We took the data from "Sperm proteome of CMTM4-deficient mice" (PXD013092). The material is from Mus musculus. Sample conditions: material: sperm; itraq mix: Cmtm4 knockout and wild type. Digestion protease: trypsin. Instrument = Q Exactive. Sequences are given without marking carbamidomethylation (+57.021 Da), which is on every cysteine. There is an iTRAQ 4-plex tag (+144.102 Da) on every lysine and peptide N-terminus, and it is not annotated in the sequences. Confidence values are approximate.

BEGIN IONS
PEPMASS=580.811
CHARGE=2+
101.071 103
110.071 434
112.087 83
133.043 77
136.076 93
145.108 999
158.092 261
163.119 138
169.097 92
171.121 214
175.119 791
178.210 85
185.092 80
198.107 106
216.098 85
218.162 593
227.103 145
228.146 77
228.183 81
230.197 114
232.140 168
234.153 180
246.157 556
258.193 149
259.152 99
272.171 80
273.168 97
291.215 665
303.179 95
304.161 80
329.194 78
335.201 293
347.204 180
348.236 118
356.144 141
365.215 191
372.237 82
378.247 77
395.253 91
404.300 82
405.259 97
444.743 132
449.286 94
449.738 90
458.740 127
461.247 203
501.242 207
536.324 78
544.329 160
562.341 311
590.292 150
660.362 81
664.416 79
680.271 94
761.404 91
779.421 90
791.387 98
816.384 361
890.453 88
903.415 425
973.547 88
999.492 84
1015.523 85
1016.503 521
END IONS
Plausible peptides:
* LSPEESQAR 90%
Mods: only the fixed ones
Formula: C45[13C]3H81N14[15N]O18
Backbone bonds with an ion: 6 of 8
Protein: Reticulocalbin-3 (Rcn3, Q8BH97)
Measured neutral mass: 1159.607 Da
Order not fixed by the main ion series: P3-E4, S6-Q7
Peaks accounted for:
| m/z | ion |
|---|---|
| 101.071 | Imm-Q |
| 112.087 | Imm-R-NH3 |
| 145.108 | tag ion |
| 158.092 | y(1)-NH3 |
| 175.119 | y(1) |
| 228.146 | y(2)-H2O |
| 230.197 | a(1) |
| 246.157 | y(2) |
| 258.193 | b(1) |
| 356.144 | internal PEE |
| 461.247 | y(4) |
| 590.292 | y(5) |
| 816.384 | y(7) |
| 903.415 | y(8) |